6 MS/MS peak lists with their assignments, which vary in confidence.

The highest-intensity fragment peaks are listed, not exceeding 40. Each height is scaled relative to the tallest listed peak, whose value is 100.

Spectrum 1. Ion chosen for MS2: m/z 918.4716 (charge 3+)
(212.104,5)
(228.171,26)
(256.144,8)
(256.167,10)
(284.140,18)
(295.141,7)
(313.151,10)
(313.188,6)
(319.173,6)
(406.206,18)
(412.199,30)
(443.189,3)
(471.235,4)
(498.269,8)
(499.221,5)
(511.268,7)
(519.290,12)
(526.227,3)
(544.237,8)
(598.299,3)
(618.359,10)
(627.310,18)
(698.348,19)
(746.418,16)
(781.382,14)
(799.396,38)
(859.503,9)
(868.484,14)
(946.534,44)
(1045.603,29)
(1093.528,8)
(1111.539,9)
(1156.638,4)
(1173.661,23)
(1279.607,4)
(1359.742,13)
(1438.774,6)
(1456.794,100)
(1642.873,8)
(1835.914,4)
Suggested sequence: (cam)-VVGGQEATPNTWPWQVSLQVLSSGR (prob. 75%)
Matched peaks: 212.104 (internal-PN) | 228.171 (a2) | 256.144 (internal-WP-CO) | 256.167 (b2) | 284.140 (internal-WP) | 295.141 (internal-TPN-H2O) | 313.151 (internal-TPN) | 313.188 (b3) | 319.173 (y3) | 406.206 (y4) | 412.199 (internal-PWQ) | 498.269 (b5) | 511.268 (internal-PWQV) | 519.290 (y5) | 598.299 (internal-PWQVS) | 618.359 (y6) | 627.310 (b6) | 698.348 (b7) | 746.418 (y7) | 781.382 (b8-H2O) | 799.396 (b8) | 859.503 (y8) | 946.534 (y9) | 1045.603 (y10) | 1093.528 (b11-H2O) | 1111.539 (b11) | 1156.638 (y11-NH3) | 1173.661 (y11) | 1279.607 (b12-H2O) | 1359.742 (y12) | 1438.774 (y13-H2O) | 1456.794 (y13) | 1642.873 (y14)

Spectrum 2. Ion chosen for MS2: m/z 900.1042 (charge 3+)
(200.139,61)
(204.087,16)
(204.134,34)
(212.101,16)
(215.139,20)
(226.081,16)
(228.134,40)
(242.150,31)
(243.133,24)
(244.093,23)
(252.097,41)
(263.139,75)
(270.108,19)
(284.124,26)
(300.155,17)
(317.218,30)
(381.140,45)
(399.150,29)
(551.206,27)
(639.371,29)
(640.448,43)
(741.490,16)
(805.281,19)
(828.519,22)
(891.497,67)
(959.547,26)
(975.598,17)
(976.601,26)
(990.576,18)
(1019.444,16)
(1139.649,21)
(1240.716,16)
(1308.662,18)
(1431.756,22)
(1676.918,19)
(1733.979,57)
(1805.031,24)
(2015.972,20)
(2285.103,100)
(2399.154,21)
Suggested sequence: AVENPTATEIQDVC(cam)SAVGLNAFLEK plus a sodium ion in place of a proton (+21.982 Da), site not determined (prob. 40%)
Matched peaks: 228.134 (internal-AVG) | 300.155 (b3) | 891.497 (y8) | 990.576 (y9) | 1308.662 (y12) | 2015.972 (y18) | 2285.103 (y21) | 2399.154 (y22)

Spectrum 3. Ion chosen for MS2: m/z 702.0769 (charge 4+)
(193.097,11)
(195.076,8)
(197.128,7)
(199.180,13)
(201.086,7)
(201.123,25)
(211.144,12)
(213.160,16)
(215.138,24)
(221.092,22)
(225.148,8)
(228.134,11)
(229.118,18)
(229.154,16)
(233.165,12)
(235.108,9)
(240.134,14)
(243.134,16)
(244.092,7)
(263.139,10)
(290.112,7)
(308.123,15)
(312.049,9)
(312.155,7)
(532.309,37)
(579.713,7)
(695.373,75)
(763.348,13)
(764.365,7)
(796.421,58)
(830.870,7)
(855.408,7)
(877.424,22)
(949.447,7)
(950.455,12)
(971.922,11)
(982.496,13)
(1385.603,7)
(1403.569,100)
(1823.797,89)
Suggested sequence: YGSIIDTIYQASGSTIDWTYSQGIK + a calcium ion in place of two protons (+37.947 Da) (site open) (prob. 40%)
Matched peaks: 193.097 (a2) | 197.128 (internal-TI-H2O) | 201.123 (internal-SI) | 215.138 (internal-TI) | 221.092 (b2) | 229.118 (internal-ID) | 290.112 (b3-H2O) | 308.123 (b3) | 532.309 (y5) | 695.373 (y6) | 796.421 (y7) | 971.922 (y17++) | 982.496 (y8) | 1823.797 (b17)

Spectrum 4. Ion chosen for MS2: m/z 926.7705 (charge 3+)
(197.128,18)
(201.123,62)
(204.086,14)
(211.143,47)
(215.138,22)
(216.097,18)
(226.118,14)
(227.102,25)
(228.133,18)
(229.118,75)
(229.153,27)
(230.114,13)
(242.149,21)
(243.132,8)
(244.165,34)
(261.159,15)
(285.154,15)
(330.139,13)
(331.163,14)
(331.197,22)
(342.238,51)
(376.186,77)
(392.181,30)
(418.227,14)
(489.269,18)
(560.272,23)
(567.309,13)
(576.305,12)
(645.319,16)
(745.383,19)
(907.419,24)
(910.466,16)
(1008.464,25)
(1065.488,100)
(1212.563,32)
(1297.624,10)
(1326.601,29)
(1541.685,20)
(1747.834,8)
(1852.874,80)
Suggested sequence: DLFLQGAYDTISQNFGTC(cam)Q(deam)SLSSPK (prob. 95%)
PTMs: carbamidomethylation on C18 and deamidation on Q19
Elemental formula: C121H184N30O43S
Theoretical neutral mass: 2777.2854 Da
Bonds covered: 13 of 24
Order taken from the database: D1-L2, Q5-A7, Y8-I11, S12-Q13, C18-L21, P24-K25
Matched peaks: 197.128 (internal-TI-H2O) | 201.123 (a2) | 215.138 (internal-TI) | 216.097 (internal-SQ) | 229.118 (b2) | 242.149 (internal-LQ) | 244.165 (y2) | 261.159 (internal-LF) | 330.139 (internal-SQN) | 331.197 (y3) | 376.186 (b3) | 418.227 (y4) | 489.269 (b4) | 745.383 (b7) | 907.419 (y8) | 1008.464 (y9) | 1065.488 (y10) | 1212.563 (y11) | 1326.601 (y12) | 1541.685 (y14)

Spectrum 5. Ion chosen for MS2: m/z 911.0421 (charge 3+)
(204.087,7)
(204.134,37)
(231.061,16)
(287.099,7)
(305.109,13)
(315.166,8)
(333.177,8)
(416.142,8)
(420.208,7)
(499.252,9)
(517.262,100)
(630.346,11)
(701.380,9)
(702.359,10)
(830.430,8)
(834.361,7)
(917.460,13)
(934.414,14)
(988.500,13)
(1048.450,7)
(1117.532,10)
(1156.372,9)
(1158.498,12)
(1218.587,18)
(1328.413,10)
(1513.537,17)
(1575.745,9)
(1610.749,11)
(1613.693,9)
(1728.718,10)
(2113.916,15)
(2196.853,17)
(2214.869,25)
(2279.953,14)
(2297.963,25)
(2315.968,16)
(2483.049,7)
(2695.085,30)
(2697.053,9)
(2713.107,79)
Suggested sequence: DDGQSDSQAVDGDGKTEASEALPSEGK with a calcium ion in place of two protons (+37.947 Da); the site is not settled (prob. 90%)
Matched peaks: 204.134 (y2) | 231.061 (b2) | 315.166 (y3-H2O) | 333.177 (y3) | 416.142 (b4) | 420.208 (y4) | 499.252 (y5-H2O) | 517.262 (y5) | 630.346 (y6) | 701.380 (y7) | 702.359 (y14++) | 830.430 (y8) | 834.361 (y25+++) | 917.460 (y9) | 988.500 (y10) | 1048.450 (y21-H2O++) | 1117.532 (y11) | 1156.372 (b11) | 1158.498 (y23++) | 1218.587 (y12) | 1328.413 (b13) | 1513.537 (b15) | 1575.745 (y16) | 1728.718 (y17) | 2113.916 (y21) | 2196.853 (b22-H2O) | 2214.869 (b22) | 2297.963 (y23-H2O) | 2315.968 (y23) | 2483.049 (y25-H2O)

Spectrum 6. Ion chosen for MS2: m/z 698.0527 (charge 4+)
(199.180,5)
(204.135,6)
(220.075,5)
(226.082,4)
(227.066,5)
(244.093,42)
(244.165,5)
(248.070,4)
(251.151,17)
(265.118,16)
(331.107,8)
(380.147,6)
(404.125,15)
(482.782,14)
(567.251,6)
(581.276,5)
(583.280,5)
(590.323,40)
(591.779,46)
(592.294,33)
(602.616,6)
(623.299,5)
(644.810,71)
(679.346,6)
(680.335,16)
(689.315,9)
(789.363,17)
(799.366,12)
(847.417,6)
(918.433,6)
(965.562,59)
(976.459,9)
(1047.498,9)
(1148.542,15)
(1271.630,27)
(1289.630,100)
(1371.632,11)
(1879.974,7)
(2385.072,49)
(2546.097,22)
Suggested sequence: DQC(cam)PGDRPEHPEAGGIYHC(cam)H(cam)NSAK (prob. 20%); else DQC(cam)PGDRPEHPEAGGIYH(cam)C(cam)HNSAK (prob. 15%)
Matched peaks, taking the likeliest candidate: 226.082 (b2-H2O) | 227.066 (b2-NH3) | 244.093 (b2) | 404.125 (b3) | 799.366 (y14++) | 1371.632 (y12) | 2546.097 (y22)

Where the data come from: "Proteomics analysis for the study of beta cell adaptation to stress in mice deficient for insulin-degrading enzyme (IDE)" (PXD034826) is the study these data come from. Source species: Mus musculus. Proteins were subjected to digestion with trypsin. Mass spectrometer used: timsTOF. Fragments with a clear isotope pattern were recalculated as singly charged ions.